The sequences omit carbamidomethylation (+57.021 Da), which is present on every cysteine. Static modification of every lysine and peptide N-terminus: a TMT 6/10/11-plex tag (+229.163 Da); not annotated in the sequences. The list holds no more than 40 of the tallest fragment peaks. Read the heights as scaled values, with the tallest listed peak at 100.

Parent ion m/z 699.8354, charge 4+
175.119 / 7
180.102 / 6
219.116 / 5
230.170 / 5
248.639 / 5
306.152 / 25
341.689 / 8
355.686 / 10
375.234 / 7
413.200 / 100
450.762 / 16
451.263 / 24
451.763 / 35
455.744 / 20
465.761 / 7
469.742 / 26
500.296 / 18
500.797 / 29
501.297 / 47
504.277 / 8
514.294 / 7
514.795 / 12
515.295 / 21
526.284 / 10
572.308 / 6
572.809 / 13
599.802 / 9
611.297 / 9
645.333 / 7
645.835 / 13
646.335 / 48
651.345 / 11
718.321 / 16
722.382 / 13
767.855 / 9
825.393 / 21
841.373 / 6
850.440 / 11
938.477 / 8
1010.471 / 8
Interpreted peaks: 175.119 -> y1, 230.170 -> intact tag, 248.639 -> b2^2, 306.152 -> b3^2, 355.686 -> b4^2, 375.234 -> y3, 413.200 -> b5^2, 469.742 -> b6^2, 504.277 -> y4, 526.284 -> b7^2, 599.802 -> b8^2, 611.297 -> b3, 651.345 -> y5, 722.382 -> y6, 825.393 -> b5, 850.440 -> y8, 938.477 -> b6, 1010.471 -> y9
Ranked matches:
1. EHDVDILM(ox)VGGGM(ox)GNCGAAFETVR, probability 0.90
Formula: C113[13C]4H187N32[15N]O40S3
Monoisotopic mass: 2795.2880 Da
Share of listed intensity explained: 44%
Bonds covered: 14 of 23
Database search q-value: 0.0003
From protein: Adenylyl-sulfate reductase subunit alpha (DQK91_00230, A0A6P1ZPA3)
Residues: 22-45
Measured neutral mass: 2795.312 Da
Order not shown by the fragments: E1-H2, V9-N15, G17-A18, T22-V23

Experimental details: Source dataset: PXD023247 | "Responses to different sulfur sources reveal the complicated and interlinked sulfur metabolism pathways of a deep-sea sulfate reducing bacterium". The sample was obtained from Oceanidesulfovibrio marinus. The sample: run type: fraction series; strain: CS1; material: cells. Enzymatic digestion was performed using trypsin. The peptide ions were fragmented by HCD; the mass spectrometer was Q Exactive Plus.